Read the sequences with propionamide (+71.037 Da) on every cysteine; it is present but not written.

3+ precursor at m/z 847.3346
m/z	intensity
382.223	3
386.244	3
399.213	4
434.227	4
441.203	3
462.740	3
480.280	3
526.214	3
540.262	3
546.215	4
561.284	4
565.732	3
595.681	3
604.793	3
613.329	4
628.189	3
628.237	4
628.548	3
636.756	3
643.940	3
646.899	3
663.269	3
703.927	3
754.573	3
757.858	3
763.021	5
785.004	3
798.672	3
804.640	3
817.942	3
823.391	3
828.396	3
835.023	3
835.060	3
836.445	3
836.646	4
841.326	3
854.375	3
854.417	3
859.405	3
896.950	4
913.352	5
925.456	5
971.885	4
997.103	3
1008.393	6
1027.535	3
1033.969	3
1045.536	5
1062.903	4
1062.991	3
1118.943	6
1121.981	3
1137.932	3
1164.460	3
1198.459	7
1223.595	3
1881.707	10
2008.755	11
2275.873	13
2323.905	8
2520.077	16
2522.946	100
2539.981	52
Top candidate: QHMENEMAHYACDCWDAESK, probability 60%; none of these, probability 40%
Observed mass: 2538.982 Da
Assignments: y4 at 434.227, b4 at 526.214, b9-NH3^2 at 546.215, y19^3 at 804.640, parent-H2O^3 at 841.326, y18^2 at 1137.932, y9 at 1198.459, parent at 2539.981

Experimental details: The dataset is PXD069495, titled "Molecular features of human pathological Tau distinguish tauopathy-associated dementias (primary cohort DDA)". The sample material stems from Homo sapiens. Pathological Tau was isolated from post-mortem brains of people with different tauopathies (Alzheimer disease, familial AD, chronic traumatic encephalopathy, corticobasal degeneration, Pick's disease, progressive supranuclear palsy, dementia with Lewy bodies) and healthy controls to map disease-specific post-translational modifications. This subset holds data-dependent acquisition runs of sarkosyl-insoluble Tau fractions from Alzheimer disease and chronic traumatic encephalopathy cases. Sample conditions: material: cerebral cortex; clinical group: Alzheimer disease; extract: sarkosyl-insoluble fraction. Protease for the digest: trypsin. Source instrument: timsTOF Pro.